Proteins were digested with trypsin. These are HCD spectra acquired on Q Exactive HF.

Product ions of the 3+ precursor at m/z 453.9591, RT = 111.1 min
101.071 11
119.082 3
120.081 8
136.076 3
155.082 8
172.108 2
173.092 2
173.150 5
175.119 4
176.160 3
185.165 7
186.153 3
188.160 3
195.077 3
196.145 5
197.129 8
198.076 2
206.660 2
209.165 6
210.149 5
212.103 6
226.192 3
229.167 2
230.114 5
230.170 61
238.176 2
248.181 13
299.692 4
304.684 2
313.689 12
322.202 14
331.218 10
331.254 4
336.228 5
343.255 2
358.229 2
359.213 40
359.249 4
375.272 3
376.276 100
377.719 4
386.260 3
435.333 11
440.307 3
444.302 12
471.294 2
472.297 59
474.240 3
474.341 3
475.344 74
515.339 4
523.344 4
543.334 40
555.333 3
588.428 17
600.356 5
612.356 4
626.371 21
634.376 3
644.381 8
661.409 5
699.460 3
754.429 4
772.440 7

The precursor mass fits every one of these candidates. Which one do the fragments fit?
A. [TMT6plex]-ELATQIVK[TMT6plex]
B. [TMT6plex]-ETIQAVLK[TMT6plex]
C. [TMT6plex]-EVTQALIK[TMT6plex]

Answer: A
Matched b and y ions stand at 9 for A, 4 for B and 2 for C.

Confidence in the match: secure, 99%
Peak labels: 376.276 -> y1 | 475.344 -> y2 | 238.176 -> y2^2 | 588.428 -> y3 | 359.213 -> b1 | 472.297 -> b2 | 543.334 -> b3 | 644.381 -> b4 | 772.440 -> b5 | 359.249 -> y1-17 | 699.460 -> y4-17 | 626.371 -> b4-18 | 754.429 -> b5-18 | 331.218 -> a1 | 444.302 -> a2 | 515.339 -> a3 | 155.082 -> internal AT-18 | 173.092 -> internal AT | 212.103 -> internal TQ-18 | 230.114 -> internal TQ | 101.071 -> immonium Q | 230.170 -> cleaved tag